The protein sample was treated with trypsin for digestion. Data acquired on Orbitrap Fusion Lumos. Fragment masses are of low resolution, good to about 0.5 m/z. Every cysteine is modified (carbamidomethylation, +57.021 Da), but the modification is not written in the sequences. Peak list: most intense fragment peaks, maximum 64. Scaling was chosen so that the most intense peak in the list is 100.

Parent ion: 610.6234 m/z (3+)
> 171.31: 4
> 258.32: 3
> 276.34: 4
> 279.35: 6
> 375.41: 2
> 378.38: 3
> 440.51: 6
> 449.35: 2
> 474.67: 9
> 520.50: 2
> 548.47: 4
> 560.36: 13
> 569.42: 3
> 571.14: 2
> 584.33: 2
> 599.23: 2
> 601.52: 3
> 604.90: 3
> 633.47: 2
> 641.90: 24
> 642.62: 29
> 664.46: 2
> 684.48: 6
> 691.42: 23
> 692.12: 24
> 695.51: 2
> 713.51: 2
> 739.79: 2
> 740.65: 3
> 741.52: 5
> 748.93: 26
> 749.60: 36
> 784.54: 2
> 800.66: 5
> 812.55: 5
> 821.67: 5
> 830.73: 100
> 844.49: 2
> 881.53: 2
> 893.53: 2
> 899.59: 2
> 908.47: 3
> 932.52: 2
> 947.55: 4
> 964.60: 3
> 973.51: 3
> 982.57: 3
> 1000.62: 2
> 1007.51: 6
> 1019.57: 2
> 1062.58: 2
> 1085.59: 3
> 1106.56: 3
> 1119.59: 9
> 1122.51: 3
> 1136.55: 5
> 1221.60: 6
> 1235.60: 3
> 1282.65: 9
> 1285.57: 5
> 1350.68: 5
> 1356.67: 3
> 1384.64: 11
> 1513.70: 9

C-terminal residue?
Lysine, i.e. K.

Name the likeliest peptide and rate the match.
GIYDVYGDDRETAVEK, confident

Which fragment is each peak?
171.31 [b2] | 258.32 [y2-H2O] | 276.34 [y2] | 449.35 [b4] | 474.67 [y8++] | 560.36 [y10++] | 604.90 [parent-H2O+++] | 641.90 [y11++] | 642.62 [b11++] | 691.42 [y12++] | 748.93 [y13++] | 830.73 [y14++] | 947.55 [y8] | 1062.58 [y9] | 1119.59 [y10] | 1136.55 [b10-H2O] | 1282.65 [y11] | 1384.64 [b12]

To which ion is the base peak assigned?
The m/z 830.73 peak is y14++, meaning the last 14 residues (YDVYGDDRETAVEK), charge 2+.

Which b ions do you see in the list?
b2, b4, b11 and b12.

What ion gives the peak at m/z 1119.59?
m/z 1119.59 = y10; the last 10 residues (GDDRETAVEK), charge 1+.